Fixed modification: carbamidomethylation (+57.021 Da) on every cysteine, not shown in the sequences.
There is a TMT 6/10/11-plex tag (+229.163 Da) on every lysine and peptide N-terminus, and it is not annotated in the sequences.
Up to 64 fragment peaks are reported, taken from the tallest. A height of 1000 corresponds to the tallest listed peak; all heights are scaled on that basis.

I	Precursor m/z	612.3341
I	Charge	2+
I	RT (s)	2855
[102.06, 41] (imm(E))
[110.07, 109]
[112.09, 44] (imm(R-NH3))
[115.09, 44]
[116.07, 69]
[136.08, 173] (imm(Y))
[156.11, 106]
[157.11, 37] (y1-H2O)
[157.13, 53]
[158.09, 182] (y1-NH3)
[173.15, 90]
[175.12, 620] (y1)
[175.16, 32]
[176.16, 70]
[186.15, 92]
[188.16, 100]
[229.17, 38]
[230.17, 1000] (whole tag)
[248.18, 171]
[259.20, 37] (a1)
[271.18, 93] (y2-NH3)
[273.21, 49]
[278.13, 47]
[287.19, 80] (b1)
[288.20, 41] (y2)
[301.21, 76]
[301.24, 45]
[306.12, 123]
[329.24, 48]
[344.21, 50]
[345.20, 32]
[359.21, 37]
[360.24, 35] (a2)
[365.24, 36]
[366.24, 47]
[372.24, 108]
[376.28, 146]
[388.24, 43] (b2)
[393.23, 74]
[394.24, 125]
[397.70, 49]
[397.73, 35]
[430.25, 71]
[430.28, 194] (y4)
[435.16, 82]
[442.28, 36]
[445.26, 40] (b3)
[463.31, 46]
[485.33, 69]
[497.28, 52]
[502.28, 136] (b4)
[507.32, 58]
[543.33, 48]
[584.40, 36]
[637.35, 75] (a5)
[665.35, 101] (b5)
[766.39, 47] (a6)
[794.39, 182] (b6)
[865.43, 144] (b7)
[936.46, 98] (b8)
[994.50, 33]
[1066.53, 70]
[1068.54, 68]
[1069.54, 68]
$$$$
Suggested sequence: GTGGYEAALR
Confidence in the match: 99%
Other candidates: none close
Matched intensity: 55%
From protein: EF-hand domain-containing protein (EHUX00137_LOCUS34598, A0A7S3T9J3)
Protein positions: 85-94
Measured neutral mass: 1222.654 Da
Residues whose order the peaks leave open: none

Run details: Species of origin: Emiliania huxleyi. Quantitative TMT proteomics of whole-cell Emiliania huxleyi proteome over a 24 hour light/dark cycle, and comparing calcifying C-cells with non-calcifying N-cells. The design samples time points across the diel cycle. The digesting enzyme was trypsin. Acquisition details: instrument Q Exactive HF, fragmentation HCD.